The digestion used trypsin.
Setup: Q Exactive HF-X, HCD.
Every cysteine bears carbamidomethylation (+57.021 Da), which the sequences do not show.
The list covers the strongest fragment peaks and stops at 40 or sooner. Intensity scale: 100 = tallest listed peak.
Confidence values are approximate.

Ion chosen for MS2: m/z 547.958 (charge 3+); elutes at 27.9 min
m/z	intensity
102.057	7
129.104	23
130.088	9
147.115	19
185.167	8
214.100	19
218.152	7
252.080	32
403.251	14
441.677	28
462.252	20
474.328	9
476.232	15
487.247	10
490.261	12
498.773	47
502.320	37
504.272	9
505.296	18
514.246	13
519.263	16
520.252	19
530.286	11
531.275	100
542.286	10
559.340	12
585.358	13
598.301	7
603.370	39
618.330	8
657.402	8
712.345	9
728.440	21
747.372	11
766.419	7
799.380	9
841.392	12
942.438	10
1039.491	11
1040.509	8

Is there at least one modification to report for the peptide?
No, none to report.

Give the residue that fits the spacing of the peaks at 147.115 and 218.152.
Spacing 71.037 -> alanine (A), residue mass 71.037.

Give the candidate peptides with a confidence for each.
1. RVFVTPTENNHEAK: 0.99

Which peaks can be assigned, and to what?
m/z 102.06: immonium E
m/z 129.10: y1-H2O+
m/z 130.09: y1-NH3+
m/z 147.12: y1+
m/z 218.15: y2+
m/z 403.25: b3+
m/z 474.33: a4+
m/z 502.32: b4+
m/z 520.25: y9++
m/z 542.29: precursor-NH3+++
m/z 585.36: b5-H2O+
m/z 598.30: y5+
m/z 603.37: b5+
m/z 712.35: y6+
m/z 841.39: y7+
m/z 942.44: y8+
m/z 1039.49: y9+

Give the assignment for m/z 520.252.
The peak at m/z 520.252 is assigned to y9++, which represents the last 9 residues (PTENNHEAK), charge 2+.

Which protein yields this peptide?
Putative gluconeogenesis factor (RAK27_08760, A0AAW9K2P0, Carnobacterium maltaromaticum), residues 164 to 177.

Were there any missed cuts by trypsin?
Yes: after R1 (1 in all).

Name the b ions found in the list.
b3, b4 and b5.